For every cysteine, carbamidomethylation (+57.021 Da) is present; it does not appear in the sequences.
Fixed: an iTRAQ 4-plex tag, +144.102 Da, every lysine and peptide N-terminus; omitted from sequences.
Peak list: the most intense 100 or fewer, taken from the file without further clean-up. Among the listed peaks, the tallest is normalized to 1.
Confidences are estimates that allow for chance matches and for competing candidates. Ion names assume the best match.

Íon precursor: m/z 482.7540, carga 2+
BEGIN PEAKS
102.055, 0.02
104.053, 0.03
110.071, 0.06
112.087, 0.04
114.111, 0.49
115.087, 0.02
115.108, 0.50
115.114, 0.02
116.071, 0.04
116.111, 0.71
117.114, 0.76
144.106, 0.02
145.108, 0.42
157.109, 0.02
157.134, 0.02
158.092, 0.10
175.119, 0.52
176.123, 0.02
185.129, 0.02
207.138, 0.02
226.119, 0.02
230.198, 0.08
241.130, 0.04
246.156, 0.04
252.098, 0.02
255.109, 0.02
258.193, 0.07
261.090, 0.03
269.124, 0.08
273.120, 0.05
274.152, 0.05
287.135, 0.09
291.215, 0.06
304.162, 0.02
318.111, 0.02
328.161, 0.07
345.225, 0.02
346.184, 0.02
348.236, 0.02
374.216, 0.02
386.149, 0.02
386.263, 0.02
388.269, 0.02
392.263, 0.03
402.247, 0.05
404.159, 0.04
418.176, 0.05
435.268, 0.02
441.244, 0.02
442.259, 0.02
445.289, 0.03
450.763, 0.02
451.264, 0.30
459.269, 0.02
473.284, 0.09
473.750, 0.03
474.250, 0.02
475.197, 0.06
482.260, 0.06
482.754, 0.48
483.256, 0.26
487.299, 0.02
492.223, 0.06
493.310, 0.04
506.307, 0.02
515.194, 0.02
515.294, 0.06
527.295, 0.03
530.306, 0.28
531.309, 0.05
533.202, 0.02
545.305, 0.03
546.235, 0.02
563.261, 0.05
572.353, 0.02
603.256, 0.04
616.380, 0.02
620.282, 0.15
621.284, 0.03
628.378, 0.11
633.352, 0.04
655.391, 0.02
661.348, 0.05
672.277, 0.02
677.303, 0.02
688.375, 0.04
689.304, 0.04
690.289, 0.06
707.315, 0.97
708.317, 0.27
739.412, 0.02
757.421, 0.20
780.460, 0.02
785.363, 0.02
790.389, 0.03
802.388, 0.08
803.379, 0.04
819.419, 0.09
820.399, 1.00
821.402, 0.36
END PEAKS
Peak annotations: y1 +R 175.119; y2 +E 304.162; y4 +GM 492.223; y5 +A 563.261; y6 +G 620.282; y7 +S 707.315; b1 +I 258.193; b2 +S 345.225; b3 +G 402.247; b4 +A 473.284; b5 +G 530.306; b6 +M 661.348; b7 +E 790.389; y1-H2O 157.109; y1-NH3 158.092; y2-NH3 287.135; y3-NH3 418.176; y4-NH3 475.197; y5-NH3 546.235; y6-NH3 603.256; y7-H2O 689.304; y7-NH3 690.289; a1 230.198; a4 445.289; a6 633.352; p-H2O 2+ 473.750; p 2+ 482.754; int. ME 261.090; int. SGAG 273.120; int. GME 318.111; imm(E) 102.055; imm(M) 104.053; imm(R-NH3) 112.087; tag ion 145.108; reporter 114.111; reporter 115.108; reporter 115.114; reporter 116.111; reporter 117.114; y1 isotope 176.123; p-H2O 2+ isotope 474.250; p 2+ isotope 483.256; b5 isotope 531.309; y6 isotope 621.284; y7 isotope 708.317
Call: ISGAGMER 0.99
Formula: C36[13C]3H69N12[15N]O13S
Matched intensity: 67%
Bond coverage: 7 of 7
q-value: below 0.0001
From protein: Heterogeneous nuclear ribonucleoprotein M (Hnrnpm, Q9D0E1)
Location: 410-417
Protein's organism: Mus musculus
Neutral mass: 963.493 Da
Order not fixed by the main ion series: none

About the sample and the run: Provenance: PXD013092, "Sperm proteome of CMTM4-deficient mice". The biological material was derived from Mus musculus. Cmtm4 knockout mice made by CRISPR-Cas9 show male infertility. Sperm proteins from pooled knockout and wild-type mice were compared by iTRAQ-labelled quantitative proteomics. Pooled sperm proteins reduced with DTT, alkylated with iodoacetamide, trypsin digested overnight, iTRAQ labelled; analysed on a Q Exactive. Conditions of this sample: material: sperm; itraq mix: Cmtm4 knockout and wild type. Cleaved with trypsin. Measurements were performed with Q Exactive as the instrument.